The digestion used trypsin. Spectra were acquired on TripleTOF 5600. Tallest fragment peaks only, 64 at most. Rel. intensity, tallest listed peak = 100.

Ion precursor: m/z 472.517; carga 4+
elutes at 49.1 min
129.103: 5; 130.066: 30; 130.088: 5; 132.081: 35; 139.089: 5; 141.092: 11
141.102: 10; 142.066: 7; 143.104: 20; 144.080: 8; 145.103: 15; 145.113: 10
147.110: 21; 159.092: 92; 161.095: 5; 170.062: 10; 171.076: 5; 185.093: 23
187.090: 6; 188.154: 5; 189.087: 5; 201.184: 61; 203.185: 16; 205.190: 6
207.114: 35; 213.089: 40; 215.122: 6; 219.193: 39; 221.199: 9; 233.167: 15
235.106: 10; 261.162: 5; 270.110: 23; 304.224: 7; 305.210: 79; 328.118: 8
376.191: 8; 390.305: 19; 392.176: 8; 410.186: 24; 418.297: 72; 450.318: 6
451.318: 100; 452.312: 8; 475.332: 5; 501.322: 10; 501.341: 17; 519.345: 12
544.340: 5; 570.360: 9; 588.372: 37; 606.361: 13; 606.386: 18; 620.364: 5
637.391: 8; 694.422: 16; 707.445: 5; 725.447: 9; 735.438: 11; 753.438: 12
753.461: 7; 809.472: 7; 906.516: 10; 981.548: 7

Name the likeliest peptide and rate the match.
1. [+304.2054]-ITSFLDPDGWK[+304.2054] - near certain, 99%

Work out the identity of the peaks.
451.318 y(1)
159.092 immonium W
305.210 whole tag
418.297 b(1)
588.372 b(3)-H2O
270.110 internal-PDG
390.305 a(1)
606.386 b(3)
501.341 b(2)-H2O
694.422 y(3)
753.438 b(4)
519.345 b(2)
735.438 b(4)-H2O
906.516 y(5)
725.447 a(4)
637.391 y(2)
981.548 b(6)
620.364 y(2)-NH3

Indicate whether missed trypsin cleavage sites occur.
Missed cleavages: none.

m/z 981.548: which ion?
You are looking at b(6) at m/z 981.548, which corresponds to the first 6 residues (ITSFLD), charge 1+.

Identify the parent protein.
lactoylglutathione lyase (Ahy_A01g000788, A0A445EL39), residues 256 to 266; it is shared, with other genes numbering 1.

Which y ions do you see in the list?
y1, y2, y3 and y5.